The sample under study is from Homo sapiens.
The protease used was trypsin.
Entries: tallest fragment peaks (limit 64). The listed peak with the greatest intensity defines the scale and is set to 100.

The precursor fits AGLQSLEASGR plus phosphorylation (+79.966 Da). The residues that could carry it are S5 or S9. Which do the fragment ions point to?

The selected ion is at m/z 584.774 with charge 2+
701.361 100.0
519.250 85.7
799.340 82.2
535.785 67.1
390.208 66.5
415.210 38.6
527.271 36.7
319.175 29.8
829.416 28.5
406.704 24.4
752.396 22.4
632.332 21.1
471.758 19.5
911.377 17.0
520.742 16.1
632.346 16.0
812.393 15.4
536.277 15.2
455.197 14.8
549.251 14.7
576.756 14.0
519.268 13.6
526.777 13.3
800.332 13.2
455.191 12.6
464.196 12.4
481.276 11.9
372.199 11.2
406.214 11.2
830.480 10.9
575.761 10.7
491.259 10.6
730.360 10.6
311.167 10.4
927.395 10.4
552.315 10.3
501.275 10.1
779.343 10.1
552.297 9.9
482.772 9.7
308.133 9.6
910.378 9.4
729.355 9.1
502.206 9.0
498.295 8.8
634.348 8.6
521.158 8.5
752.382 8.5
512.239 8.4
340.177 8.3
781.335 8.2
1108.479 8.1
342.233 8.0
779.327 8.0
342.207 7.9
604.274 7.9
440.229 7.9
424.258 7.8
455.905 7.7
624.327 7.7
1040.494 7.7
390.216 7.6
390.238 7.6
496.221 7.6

y3 at 319.175, y4 at 390.208 and y5 at 519.250: consistent with S5, not with S9. The site is S5, that is, AGLQS[+79.9663]LEASGR.

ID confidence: 99%
Labelled peaks:
y3	319.175
y4	390.208
y5	519.250
y6	632.332
y7	799.340
y8	927.395
y8²⁺	464.196
y9	1040.494
y9²⁺	520.742
y10²⁺	549.251
b7	779.327
y4-H2O	372.199
y7-H3PO4	701.361
y7-H2O	781.335
y8-H3PO4	829.416
y8-NH3	910.378
y8-H3PO4²⁺	415.210
y8-H2O²⁺	455.197
y9-H3PO4²⁺	471.758
y9-NH3²⁺	512.239
b6-H3PO4	552.315
b8-H3PO4	752.396
parent-H3PO4²⁺	535.785
parent-H2O²⁺	575.761